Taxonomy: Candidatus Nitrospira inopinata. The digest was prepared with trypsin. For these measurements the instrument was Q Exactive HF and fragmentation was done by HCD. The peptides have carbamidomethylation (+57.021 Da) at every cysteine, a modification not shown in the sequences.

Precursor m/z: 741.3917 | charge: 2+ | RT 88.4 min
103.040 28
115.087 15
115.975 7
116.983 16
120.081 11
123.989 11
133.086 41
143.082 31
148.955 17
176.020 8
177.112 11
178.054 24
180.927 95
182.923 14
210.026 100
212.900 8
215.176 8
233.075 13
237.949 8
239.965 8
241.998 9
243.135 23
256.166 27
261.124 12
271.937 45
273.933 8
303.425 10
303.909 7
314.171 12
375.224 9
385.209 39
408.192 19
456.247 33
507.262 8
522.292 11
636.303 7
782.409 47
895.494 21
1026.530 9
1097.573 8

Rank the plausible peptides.
(carb)-VLEAMLPYFVEK
Certainty: good
Close rivals: nothing close

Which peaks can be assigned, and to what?
y3 +VEK 375.224; y4 +F 522.292; y6 +PY 782.409; y7 +L 895.494; y8 +M 1026.530; y9 +A 1097.573; b1 +(carb)-V 143.082; b2 +L 256.166; b3 +E 385.209; b4 +A 456.247; a1 115.087; internal-LEA 314.171; internal-PYF 408.192; internal-PYFV 507.262; internal-PYFVE 636.303; Imm-F 120.081

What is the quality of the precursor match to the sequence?
Error +3.5 ppm vs. calculated m/z 741.3891.